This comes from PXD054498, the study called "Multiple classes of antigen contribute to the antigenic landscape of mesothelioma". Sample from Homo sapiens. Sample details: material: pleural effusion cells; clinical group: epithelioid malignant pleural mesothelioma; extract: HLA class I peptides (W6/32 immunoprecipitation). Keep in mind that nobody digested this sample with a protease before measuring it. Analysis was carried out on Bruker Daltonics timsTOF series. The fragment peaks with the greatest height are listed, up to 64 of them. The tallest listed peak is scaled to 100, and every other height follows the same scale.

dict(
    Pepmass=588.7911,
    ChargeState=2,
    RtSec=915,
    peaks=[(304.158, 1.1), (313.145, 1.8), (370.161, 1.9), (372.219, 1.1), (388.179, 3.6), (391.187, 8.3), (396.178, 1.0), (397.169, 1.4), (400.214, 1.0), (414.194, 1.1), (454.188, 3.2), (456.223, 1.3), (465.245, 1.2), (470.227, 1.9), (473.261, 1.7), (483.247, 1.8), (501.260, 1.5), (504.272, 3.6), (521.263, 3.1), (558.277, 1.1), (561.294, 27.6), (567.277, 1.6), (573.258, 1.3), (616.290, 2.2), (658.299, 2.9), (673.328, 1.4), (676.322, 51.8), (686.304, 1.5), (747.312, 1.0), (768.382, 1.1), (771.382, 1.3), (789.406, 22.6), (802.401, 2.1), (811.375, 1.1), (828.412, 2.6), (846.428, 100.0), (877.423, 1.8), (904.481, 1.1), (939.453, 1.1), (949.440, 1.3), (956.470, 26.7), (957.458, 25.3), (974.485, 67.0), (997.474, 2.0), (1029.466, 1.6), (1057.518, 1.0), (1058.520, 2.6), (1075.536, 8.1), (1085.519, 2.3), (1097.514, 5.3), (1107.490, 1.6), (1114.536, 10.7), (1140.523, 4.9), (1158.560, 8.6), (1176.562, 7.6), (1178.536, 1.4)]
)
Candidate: TTQGLDGLSER [almost certain]
Calculated mass: 1175.5782 Da
Matched peaks: {"y2": 304.16, "b3-H2O": 313.15, "b4-H2O": 370.16, "b4": 388.18, "y3": 391.19, "int(TQGL)": 400.21, "int(QGLD)": 414.19, "b5-H2O": 483.25, "b5": 501.26, "y4": 504.27, "y5": 561.29, "b6": 616.29, "y6-H2O": 658.30, "y6": 676.32, "b8-H2O": 768.38, "y7-H2O": 771.38, "y7": 789.41, "y8-H2O": 828.41, "y8": 846.43, "y9-H2O": 956.47, "y9-NH3": 957.46, "y9": 974.49, "y10-H2O": 1057.52, "y10-NH3": 1058.52, "y10": 1075.54}